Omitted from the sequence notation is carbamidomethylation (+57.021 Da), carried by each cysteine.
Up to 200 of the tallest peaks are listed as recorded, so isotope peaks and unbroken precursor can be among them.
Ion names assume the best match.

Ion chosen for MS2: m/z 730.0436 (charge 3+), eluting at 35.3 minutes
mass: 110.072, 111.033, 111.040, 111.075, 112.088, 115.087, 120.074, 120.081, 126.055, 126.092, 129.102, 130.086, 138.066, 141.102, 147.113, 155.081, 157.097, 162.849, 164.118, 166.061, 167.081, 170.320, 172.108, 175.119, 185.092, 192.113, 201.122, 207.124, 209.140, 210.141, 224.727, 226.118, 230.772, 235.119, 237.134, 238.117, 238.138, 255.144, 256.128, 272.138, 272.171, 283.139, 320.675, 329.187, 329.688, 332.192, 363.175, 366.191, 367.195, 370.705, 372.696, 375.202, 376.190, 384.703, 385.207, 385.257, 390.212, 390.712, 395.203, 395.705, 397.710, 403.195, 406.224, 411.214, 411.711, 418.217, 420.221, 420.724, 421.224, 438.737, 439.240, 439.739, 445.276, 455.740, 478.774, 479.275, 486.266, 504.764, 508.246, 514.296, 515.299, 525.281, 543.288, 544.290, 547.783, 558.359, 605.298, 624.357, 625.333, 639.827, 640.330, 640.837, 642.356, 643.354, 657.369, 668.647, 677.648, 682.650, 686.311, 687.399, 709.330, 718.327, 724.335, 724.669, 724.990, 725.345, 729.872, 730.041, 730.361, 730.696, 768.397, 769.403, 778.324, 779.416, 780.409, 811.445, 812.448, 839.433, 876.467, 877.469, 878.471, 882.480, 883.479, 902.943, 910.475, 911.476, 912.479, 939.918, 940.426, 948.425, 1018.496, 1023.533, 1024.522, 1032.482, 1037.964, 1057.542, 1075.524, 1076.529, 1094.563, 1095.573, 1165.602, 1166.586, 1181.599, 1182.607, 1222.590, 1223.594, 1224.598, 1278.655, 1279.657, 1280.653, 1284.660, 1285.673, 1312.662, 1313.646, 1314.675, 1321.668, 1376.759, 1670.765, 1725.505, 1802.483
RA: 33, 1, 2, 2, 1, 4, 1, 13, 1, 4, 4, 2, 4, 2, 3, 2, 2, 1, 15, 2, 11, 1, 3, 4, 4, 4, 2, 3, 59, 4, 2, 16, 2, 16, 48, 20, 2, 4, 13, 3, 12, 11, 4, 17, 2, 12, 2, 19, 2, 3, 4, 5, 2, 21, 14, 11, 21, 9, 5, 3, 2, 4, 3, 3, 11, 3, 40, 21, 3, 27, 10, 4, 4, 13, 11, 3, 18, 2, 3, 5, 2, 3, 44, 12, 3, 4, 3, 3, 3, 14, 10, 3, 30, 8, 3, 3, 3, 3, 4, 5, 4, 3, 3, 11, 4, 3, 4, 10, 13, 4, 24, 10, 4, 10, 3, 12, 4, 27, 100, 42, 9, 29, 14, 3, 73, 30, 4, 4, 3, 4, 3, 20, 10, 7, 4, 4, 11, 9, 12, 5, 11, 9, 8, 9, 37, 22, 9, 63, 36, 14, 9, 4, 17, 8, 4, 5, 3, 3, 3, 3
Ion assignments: 175.12 [y1 +R] | 272.17 [y2 +P] | 385.26 [y3 +L] | 514.30 [y4 +E] | 642.36 [y5 +Q] | 779.42 [y6 +H] | 390.21 [y6 2+] | 876.47 [y7 +P] | 438.74 [y7 2+] | 1023.53 [y8 +F] | 1181.60 [y10 +SA] | 1278.66 [y11 +P] | 639.83 [y11 2+] | 272.14 [b2 +RD] | 486.27 [b4 +IT] | 543.29 [b5 +G] | 320.68 [b6 2+ +P] | 768.40 [b7 +Q] | 384.70 [b7 2+] | 839.43 [b8 +A] | 420.22 [b8 2+] | 910.48 [b9 +A] | 455.74 [b9 2+] | 1094.56 [b11 +PS] | 547.78 [b11 2+] | 1165.60 [b12 +A] | 1312.66 [b13 +F] | 255.14 [y2-NH3] | 625.33 [y5-NH3] | 525.28 [b5-H2O] | 376.19 [b7-NH3 2+] | 411.21 [b8-H2O 2+] | 411.71 [b8-NH3 2+] | 811.45 [a8] | 882.48 [a9] | 1284.66 [a13] | 730.04 [parent 3+] | 155.08 [GP internal] | 157.10 [PS-CO internal] | 167.08 [PS-H2O internal] | 185.09 [PS internal] | 207.12 [PH-CO internal] | 226.12 [PQ internal] | 235.12 [PH internal] | 238.12 [TGP-H2O internal] | 256.13 [TGP internal] | 283.14 [GPQ internal] | 363.18 [PHQ internal] | 403.20 [PSAF internal] | 110.07 [Imm-H] | 112.09 [Imm-R-NH3] | 120.08 [Imm-F] | 111.08 [Imm-H M+1] | 385.21 [b7 2+ M+1] | 390.71 [y6 2+ M+1] | 420.72 [b8 2+ M+1] | 421.22 [b8 2+ M+2] | 439.24 [y7 2+ M+1] | 439.74 [y7 2+ M+2] | 515.30 [y4 M+1] | 544.29 [b5 M+1] | 640.33 [y11 2+ M+1] | 640.84 [y11 2+ M+2] | 643.35 [y5 M+1] | 769.40 [b7 M+1] | 812.45 [a8 M+1] | 877.47 [y7 M+1] | 878.47 [y7 M+2] | 883.48 [a9 M+1] | 911.48 [b9 M+1] | 912.48 [b9 M+2] | 1095.57 [b11 M+1] | 1182.61 [y10 M+1] | 1279.66 [y11 M+1] | 1280.65 [y11 M+2] | 1285.67 [a13 M+1]
Match: RDITGPQAAPSAFPHQELPR
Match confidence: 0.99
PTMs: none
Molecular formula: C96H150N30O29
Calculated mass: 2187.1185 Da
Error: -4.4 ppm
Share of listed intensity explained: 69%
Source protein: Lck-interacting transmembrane adapter 1 (LIME1, Q9H400)
Protein positions: 108-127
Measured neutral mass: 2187.109 Da

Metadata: Material from Homo sapiens was analysed. Precursor fragmentation: HCD.